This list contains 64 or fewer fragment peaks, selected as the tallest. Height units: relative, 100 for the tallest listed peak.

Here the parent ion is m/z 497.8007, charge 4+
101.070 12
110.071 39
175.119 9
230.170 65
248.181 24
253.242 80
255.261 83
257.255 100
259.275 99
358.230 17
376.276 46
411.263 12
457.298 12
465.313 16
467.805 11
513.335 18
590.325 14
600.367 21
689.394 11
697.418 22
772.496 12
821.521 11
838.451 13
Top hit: (tmt)-RPPAVAITQQPSHK(tmt) (90%)
Modifications: a TMT 6/10/11-plex tag on the N-terminus and a TMT 6/10/11-plex tag on K14; Molecular formula: C83[13C]8H152N24[15N]2O23; Theoretical neutral mass: 1987.1733 Da; Precursor mass error: +0.2 ppm; Bonds covered: 6 of 13; Protein: Fibronectin type-III domain-containing protein (MGAL_10B018343, A0A8B6G0F8); Residues the ladder does not order: R1-A6, T8-Q10
Ion assignments: y1 376.276, y2 513.335, y3 600.367, y4 697.418, b6 821.521, b6 2+ 411.263, b7 2+ 467.805, b2-H2O 465.313, immonium Q 101.070, immonium H 110.071, whole tag 230.170

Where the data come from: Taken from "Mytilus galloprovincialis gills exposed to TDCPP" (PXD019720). The sample under study is from Mytilus galloprovincialis. Conditions of this sample: run type: fraction series; material: gills; mixed conditions: control, solvent control (acetone) and TDCPP 10 µg/L at 7 and 28 days; extract: high pH reversed-phase peptide fraction; fraction: fraction 7. Proteins were subjected to digestion with trypsin. For these measurements the instrument was LTQ Orbitrap Elite.